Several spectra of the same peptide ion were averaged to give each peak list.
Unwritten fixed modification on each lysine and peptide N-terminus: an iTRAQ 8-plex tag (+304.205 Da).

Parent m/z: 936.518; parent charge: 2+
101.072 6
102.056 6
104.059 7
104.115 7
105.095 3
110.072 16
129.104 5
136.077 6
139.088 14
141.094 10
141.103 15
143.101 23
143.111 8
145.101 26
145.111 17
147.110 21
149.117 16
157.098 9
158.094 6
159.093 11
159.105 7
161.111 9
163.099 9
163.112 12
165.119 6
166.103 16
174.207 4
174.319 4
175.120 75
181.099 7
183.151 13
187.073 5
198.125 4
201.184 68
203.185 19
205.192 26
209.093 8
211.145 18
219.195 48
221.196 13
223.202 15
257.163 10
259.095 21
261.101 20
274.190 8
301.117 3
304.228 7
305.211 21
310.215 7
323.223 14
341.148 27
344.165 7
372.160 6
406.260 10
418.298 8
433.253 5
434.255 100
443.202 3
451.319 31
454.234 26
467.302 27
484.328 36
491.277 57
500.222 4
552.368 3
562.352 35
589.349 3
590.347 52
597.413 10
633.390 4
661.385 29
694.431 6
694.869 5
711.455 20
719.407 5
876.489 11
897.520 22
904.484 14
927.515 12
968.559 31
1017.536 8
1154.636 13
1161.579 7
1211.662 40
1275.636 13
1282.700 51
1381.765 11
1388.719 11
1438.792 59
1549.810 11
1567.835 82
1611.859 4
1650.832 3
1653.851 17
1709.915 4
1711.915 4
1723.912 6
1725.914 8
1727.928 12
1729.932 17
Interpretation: EGVAGWAGENLPLVR (99%)
Modified residues: only the fixed ones
Formula: C77[13C]7H134N23[15N]O24
Matched intensity: 52%
Bond coverage: 12 of 14
Taxon: Escherichia coli
Peak identities: 102.056 immonium E; 129.104 int. GV-CO; 157.098 int. GV; 158.094 y1-NH3; 159.093 immonium W; 175.120 y1; 183.151 int. LP-CO; 187.073 int. GE; 211.145 int. LP; 257.163 y2-NH3; 274.190 y2; 301.117 int. GEN; 305.211 whole tag; 310.215 int. PLV; 406.260 a1; 434.255 b1; 454.234 int. ENLP; 467.302 y4-NH3; 484.328 y4; 491.277 b2; 562.352 a3; 590.347 b3; 597.413 y5; 633.390 a4; 661.385 b4; 694.431 y6-NH3; 711.455 y6; 876.489 a6; 897.520 y8; 904.484 b6; 927.515 parent-H2O 2+; 968.559 y9; 1154.636 y10; 1161.579 b9; 1211.662 y11; 1275.636 b10; 1282.700 y12; 1381.765 y13; 1388.719 b11; 1438.792 y14

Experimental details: The sample was sourced from Escherichia coli. Ions fragmented via HCD.